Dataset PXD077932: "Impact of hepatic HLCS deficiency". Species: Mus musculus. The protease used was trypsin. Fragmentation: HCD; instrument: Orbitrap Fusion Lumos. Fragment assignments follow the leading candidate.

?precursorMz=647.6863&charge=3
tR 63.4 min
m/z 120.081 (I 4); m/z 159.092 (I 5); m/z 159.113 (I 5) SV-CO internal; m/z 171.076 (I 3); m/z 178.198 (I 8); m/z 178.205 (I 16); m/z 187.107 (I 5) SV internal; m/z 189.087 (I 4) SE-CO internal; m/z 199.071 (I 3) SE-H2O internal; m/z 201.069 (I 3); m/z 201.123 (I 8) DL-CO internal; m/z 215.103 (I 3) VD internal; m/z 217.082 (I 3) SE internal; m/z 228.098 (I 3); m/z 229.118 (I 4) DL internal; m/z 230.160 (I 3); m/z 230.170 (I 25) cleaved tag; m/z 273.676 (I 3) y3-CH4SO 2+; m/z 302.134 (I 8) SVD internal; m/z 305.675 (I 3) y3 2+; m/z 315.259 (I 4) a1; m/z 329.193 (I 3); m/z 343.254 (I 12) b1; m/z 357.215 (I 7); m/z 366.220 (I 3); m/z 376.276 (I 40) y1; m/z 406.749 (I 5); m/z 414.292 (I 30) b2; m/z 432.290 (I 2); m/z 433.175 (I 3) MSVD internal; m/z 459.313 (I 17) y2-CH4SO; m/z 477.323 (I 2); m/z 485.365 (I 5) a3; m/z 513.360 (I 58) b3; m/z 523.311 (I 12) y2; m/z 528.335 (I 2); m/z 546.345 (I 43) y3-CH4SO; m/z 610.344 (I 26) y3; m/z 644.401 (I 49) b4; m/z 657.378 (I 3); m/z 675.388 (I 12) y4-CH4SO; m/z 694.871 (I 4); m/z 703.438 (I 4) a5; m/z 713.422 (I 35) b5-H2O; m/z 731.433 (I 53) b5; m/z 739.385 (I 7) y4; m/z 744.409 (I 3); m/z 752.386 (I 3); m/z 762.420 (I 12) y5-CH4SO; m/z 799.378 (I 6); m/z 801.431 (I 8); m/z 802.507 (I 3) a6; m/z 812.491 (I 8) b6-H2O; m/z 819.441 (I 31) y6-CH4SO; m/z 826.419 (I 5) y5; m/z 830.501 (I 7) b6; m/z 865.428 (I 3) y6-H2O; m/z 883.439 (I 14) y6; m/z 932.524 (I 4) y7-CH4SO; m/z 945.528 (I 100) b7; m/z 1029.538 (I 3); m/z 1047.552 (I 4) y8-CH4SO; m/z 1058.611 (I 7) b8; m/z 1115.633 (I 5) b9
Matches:
* [TMT6plex]-LAVMSVDLGSESM[Oxidation]K[TMT6plex] (prob. 99%)
Mods: a TMT 6/10/11-plex tag on the N-terminus, oxidation on M13 and a TMT 6/10/11-plex tag on K14
Chemical formula: C77[13C]8H147N17[15N]2O27S2
Cleavages seen: 13 of 13
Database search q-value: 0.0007
Protein: Hypoxia up-regulated protein 1 (Hyou1, Q9JKR6)
Observed mass: 1940.037 Da
Termini: one end was not made by the enzyme